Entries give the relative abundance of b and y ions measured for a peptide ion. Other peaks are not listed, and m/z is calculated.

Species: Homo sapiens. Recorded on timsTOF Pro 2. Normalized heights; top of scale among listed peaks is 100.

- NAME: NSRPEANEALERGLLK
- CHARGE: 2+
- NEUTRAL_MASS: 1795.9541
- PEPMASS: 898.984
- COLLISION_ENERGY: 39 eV
"No.","m/z","rel_int","Annotation"
"1","430.302","100","y4"
"2","584.279","59","b5"
"3","586.404","66","y5"
"4","898.401","97","b8"
"5","899.567","87","y8"
"6","969.438","51","b9"
END

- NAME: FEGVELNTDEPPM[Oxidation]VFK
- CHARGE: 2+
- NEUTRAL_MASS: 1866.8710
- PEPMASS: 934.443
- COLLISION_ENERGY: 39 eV
"No.","m/z","rel_int","Annotation"
"1","277.118","100","b2"
"2","294.181","31","y2"
"3","334.140","12","b3"
"4","393.250","47","y3"
"5","433.208","42","b4"
"6","562.251","34","b5"
"7","675.335","30","b6"
"8","734.391","52","y6"
"9","863.433","51","y7"
"10","978.460","42","y8"
"11","1005.452","25","b9"
"12","1079.508","43","y9"
"13","1134.495","26","b10"
"14","1193.551","27","y10"
"15","1306.635","47","y11"
"16","1435.677","33","y12"
"17","1574.704","44","b14"
END

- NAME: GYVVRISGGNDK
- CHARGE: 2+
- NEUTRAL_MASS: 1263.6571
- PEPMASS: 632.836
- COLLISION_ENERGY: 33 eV
"No.","m/z","rel_int","Annotation"
"1","262.140","61","y2"
"2","320.160","54","b3"
"3","376.183","71","y3"
"4","490.226","55","y5"
"5","575.330","43","b5"
"6","577.258","35","y6"
"7","688.414","85","b6"
"8","690.342","100","y7"
"9","775.446","74","b7"
"10","832.468","46","b8"
"11","846.443","22","y8"
"12","889.489","85","b9"
"13","945.511","54","y9"
"14","1003.532","33","b10"
"15","1044.580","11","y10"
"16","1118.559","47","b11"
END

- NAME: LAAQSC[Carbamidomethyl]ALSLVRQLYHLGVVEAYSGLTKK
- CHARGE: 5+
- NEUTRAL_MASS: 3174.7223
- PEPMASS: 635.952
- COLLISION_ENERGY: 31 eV
"No.","m/z","rel_int","Annotation"
"1","256.166","35","b3"
"2","273.684","33","y5^2+"
"3","275.208","14","y2"
"4","317.200","15","y6^2+"
"5","376.255","21","y3"
"6","384.224","14","b4"
"7","398.732","22","y7^2+"
"8","434.250","24","y8^2+"
"9","471.256","13","b5"
"10","489.340","23","y4"
"11","498.772","36","y9^2+"
"12","546.361","37","y5"
"13","548.306","26","y10^2+"
"14","626.351","17","y12^2+"
"15","633.393","100","y6"
"16","682.893","30","y13^2+"
"17","699.880","32","b13^2+"
"18","702.324","16","b7"
"19","751.422","18","y14^2+"
"20","796.456","30","y7"
"21","867.493","52","y8"
"22","906.483","21","b16^2+"
"23","953.525","17","y17^2+"
"24","963.025","13","b17^2+"
"25","996.536","25","y9"
"26","1041.070","11","b19^2+"
"27","1095.604","11","y10"
"28","1155.125","25","b21^2+"
"29","1190.644","34","b22^2+"
"30","1194.673","10","y11"
"31","1237.710","19","y22^2+"
"32","1251.694","28","y12"
"33","1674.900","2","b15"
END

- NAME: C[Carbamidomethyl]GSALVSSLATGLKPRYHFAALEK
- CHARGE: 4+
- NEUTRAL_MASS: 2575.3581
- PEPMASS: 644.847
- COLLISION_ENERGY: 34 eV
"No.","m/z","rel_int","Annotation"
"1","276.155","53","y2"
"2","305.091","100","b3"
"3","376.129","38","b4"
"4","389.239","57","y3"
"5","460.277","36","y4"
"6","489.213","40","b5"
"7","588.281","26","b6"
"8","616.333","68","y10^2+"
"9","675.313","21","b7"
"10","678.382","38","y6"
"11","680.380","43","y11^2+"
"12","736.922","16","y12^2+"
"13","762.345","24","b8"
"14","765.433","57","y13^2+"
"15","815.957","62","y14^2+"
"16","851.475","84","y15^2+"
"17","908.017","69","y16^2+"
"18","946.466","24","b10"
"19","951.533","86","y17^2+"
"20","995.049","93","y18^2+"
"21","1044.584","44","y19^2+"
"22","1047.514","27","b11"
"23","1231.658","39","y10"
"24","1359.753","34","y11"
END

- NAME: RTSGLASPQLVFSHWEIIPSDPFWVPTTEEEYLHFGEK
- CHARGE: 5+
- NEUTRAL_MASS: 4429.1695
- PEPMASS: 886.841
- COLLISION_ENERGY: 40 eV
"No.","m/z","rel_int","Annotation"
"1","333.177","59","y3"
"2","515.294","53","b5"
"3","555.817","52","b11^2+"
"4","576.272","87","y9^2+"
"5","586.331","41","b6"
"6","617.304","35","y5"
"7","629.351","49","b12^2+"
"8","673.363","77","b7"
"9","691.317","52","y11^2+"
"10","730.388","40","y6"
"11","741.397","40","b14^2+"
"12","790.367","75","y13^2+"
"13","834.436","71","b15^2+"
"14","839.902","40","y14^2+"
"15","893.452","7","y7"
"16","898.474","39","b9"
"17","898.958","100","b16^2+"
"18","932.941","82","y15^2+"
"19","955.500","70","b17^2+"
"20","1006.475","53","y16^2+"
"21","1011.558","77","b10"
"22","1012.042","100","b18^2+"
"23","1022.494","39","y8"
"24","1055.002","52","y17^2+"
"25","1104.084","63","b20^2+"
"26","1112.515","68","y18^2+"
"27","1156.031","41","y19^2+"
"28","1161.598","63","b21^2+"
"29","1204.558","37","y20^2+"
"30","1280.579","35","y10"
"31","1283.658","49","b23^2+"
"32","1579.728","22","y13"
END

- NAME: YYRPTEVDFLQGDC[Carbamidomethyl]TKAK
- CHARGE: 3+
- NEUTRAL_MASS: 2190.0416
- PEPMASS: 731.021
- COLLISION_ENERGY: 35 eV
"No.","m/z","rel_int","Annotation"
"1","447.293","51","y4"
"2","483.235","47","b3"
"3","512.740","52","b8^2+"
"4","586.275","100","b9^2+"
"5","607.323","64","y5"
"6","779.372","64","y7"
"7","810.378","38","b6"
"8","907.430","36","y8"
"9","909.446","53","b7"
"10","1020.514","29","y9"
"11","1024.473","38","b8"
"12","1167.583","52","y10"
"13","1171.542","36","b9"
"14","1282.610","15","y11"
"15","1284.626","27","b10"
END

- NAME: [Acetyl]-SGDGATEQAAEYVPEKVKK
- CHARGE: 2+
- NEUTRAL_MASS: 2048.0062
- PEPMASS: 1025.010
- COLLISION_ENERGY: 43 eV
"No.","m/z","rel_int","Annotation"
"1","430.157","94","b5"
"2","502.371","43","y4"
"3","531.205","83","b6"
"4","728.466","46","y6"
"5","859.343","43","b9"
"6","990.598","100","y8"
"7","1222.486","41","b12"
"8","1418.607","9","b14"
END

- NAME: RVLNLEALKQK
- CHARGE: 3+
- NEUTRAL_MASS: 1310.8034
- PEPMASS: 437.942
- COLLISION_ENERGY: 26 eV
"No.","m/z","rel_int","Annotation"
"1","256.177","24","b2"
"2","363.219","34","b6^2+"
"3","369.261","32","b3"
"4","403.266","43","y3"
"5","483.304","54","b4"
"6","516.350","22","y4"
"7","583.356","21","b10^2+"
"8","587.388","54","y5"
"9","596.388","100","b5"
"10","716.430","85","y6"
"11","725.430","29","b6"
"12","796.468","24","b7"
"13","829.514","18","y7"
"14","909.552","37","b8"
END

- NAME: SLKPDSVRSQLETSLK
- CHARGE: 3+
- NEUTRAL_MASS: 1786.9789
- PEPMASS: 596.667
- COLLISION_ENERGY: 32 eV
"No.","m/z","rel_int","Annotation"
"1","260.197","6","y2"
"2","329.218","4","b3"
"3","347.229","2","y3"
"4","409.735","5","y7^2+"
"5","426.271","3","b4"
"6","448.277","5","y4"
"7","531.301","3","y9^2+"
"8","541.298","5","b5"
"9","549.799","3","b10^2+"
"10","577.319","6","y5"
"11","580.835","4","y10^2+"
"12","606.341","10","b11^2+"
"13","624.351","18","y11^2+"
"14","628.330","2","b6"
"15","670.862","6","b12^2+"
"16","681.865","3","y12^2+"
"17","690.403","2","y6"
"18","721.386","13","b13^2+"
"19","730.391","100","y13^2+"
"20","764.902","9","b14^2+"
"21","794.439","30","y14^2+"
"22","818.462","4","y7"
"23","821.444","5","b15^2+"
"24","850.981","3","y15^2+"
"25","905.494","2","y8"
"26","970.532","2","b9"
"27","1061.595","3","y9"
"28","1098.590","1","b10"
"29","1247.695","2","y11"
"30","1362.722","3","y12"
"31","1459.775","1","y13"
END